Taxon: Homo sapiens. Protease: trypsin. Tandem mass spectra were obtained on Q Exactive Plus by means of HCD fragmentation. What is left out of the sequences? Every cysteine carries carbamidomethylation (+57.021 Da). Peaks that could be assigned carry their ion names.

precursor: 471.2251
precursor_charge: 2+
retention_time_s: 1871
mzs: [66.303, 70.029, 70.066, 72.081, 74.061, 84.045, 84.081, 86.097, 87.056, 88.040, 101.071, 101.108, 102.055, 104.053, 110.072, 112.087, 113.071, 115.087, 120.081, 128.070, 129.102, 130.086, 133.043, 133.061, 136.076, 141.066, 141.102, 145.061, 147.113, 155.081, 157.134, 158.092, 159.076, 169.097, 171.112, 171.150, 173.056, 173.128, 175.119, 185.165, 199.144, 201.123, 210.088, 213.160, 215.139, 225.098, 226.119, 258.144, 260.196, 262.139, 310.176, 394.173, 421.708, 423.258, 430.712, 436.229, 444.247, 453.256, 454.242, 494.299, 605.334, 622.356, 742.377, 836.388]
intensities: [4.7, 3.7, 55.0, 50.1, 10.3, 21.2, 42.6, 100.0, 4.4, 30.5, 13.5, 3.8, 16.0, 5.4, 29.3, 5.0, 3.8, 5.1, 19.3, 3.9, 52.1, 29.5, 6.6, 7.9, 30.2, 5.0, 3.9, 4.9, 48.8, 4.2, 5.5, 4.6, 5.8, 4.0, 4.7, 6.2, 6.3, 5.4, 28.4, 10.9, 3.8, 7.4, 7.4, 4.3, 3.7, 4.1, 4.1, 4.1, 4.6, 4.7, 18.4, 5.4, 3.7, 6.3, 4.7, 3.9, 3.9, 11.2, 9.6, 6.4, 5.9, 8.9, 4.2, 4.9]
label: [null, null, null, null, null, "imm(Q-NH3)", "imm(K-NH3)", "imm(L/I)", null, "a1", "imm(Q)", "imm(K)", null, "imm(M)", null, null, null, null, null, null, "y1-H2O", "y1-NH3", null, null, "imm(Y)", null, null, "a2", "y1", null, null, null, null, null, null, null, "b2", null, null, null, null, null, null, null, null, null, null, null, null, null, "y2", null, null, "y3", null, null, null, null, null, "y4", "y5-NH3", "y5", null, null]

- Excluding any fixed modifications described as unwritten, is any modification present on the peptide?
  Yes, as follows: oxidation on M3.

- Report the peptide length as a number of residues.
  Length: 8 residues.

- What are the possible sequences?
  DGM(ox)QALYK
P(correct): 99%

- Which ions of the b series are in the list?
  b2.

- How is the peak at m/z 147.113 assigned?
  Assignment for m/z 147.113: y1, i.e. the last residue (K), charge 1+.

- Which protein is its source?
  Hephaestin (HEPH, Q9BQS7), residues 355 to 362.